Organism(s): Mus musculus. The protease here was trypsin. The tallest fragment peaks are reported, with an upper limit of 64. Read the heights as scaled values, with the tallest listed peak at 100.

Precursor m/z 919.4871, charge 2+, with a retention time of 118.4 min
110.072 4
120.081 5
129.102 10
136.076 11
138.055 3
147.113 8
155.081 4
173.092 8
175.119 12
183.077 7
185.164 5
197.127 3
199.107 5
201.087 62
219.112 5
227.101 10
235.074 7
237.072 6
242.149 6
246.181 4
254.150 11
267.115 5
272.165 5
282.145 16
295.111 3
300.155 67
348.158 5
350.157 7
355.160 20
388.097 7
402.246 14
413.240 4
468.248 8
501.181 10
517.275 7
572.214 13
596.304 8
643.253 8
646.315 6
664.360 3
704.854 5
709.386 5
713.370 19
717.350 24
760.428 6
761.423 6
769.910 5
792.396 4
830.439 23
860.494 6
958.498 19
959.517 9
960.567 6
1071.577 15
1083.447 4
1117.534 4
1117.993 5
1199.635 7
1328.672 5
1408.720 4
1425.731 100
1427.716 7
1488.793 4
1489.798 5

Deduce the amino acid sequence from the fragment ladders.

The precursor's neutral mass is 1836.960 Da, given m/z 919.4871 and charge 2+.

The y series is read from the C-terminus and starts from water plus a proton (19.018):
y1 175.119: +156.101 = R
y3 402.246: +227.127 = a gap consistent with A + R, or L/I + N, or Q + V
y4 517.275: +115.029 = D
y5 646.315: +129.040 = E
y6 717.350: +71.035 = A
y7 830.439: +113.089 = L/I
y8 958.498: +128.059 = Q
y9 1071.577: +113.079 = L/I
y10 1199.635: +128.058 = Q
y11 1328.672: +129.037 = E
y12 1425.731: +97.059 = P
Going from the last y ion to the whole peptide (MH+): 412.24 = an unassigned stretch

b series from the N-terminal end, starting value H+ (1.007):
b2 201.087: +200.080 = a gap consistent with A + E
b3 300.155: +99.068 = V
b4 413.240: +113.085 = L/I

So far the sequence reads <gap 200.080>VLPEQLQLAED<gap 227.127>R, with masses in place of the unread parts. L = Leu or Ile.

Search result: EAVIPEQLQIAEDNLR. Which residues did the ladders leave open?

200.080: EA, 200.080 by calculation
227.127: NL, 227.127 by calculation
The whole peptide comes to 1836.958 Da, against 1836.960 measured.

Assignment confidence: high
Assignments: 173.09 is a2; 175.12 is y1; 183.08 is b2-H2O; 199.11 is int PE-CO; 201.09 is b2; 227.10 is int PE; 242.15 is int QL; 282.15 is b3-H2O; 300.16 is b3; 355.16 is int PEQ; 402.25 is y3; 413.24 is b4; 468.25 is int IPEQ; 517.28 is y4; 596.30 is int PEQLQ; 646.32 is y5; 704.85 is y12-NH3^2; 709.39 is int PEQLQI; 713.37 is y12^2; 717.35 is y6; 769.91 is y13^2; 830.44 is y7; 958.50 is y8; 1071.58 is y9; 1199.64 is y10; 1328.67 is y11; 1425.73 is y12